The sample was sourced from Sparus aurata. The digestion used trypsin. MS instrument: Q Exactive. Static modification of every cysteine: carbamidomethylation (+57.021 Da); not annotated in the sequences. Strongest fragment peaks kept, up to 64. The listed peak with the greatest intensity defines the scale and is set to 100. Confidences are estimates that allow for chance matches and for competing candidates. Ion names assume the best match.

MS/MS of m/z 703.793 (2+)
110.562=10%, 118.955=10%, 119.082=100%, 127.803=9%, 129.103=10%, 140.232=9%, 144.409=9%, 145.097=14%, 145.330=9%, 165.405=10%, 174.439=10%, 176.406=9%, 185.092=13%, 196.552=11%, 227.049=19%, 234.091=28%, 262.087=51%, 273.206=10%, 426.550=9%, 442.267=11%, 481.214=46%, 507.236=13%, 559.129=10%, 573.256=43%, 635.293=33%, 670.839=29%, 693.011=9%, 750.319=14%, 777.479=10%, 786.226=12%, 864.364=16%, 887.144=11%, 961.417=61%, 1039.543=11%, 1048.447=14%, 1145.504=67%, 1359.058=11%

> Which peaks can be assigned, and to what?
{"y4": 507.236, "y5 +Q": 635.293, "y6 +D": 750.319, "y7 +N": 864.364, "y8 +P": 961.417, "y8(2+)": 481.214, "y9 +S": 1048.447, "y10 +P": 1145.504, "y10(2+)": 573.256, "b2 +TC": 262.087, "a2": 234.091, "internal PS": 185.092}

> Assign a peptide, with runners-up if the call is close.
TCPSPNDQCATR (0.99)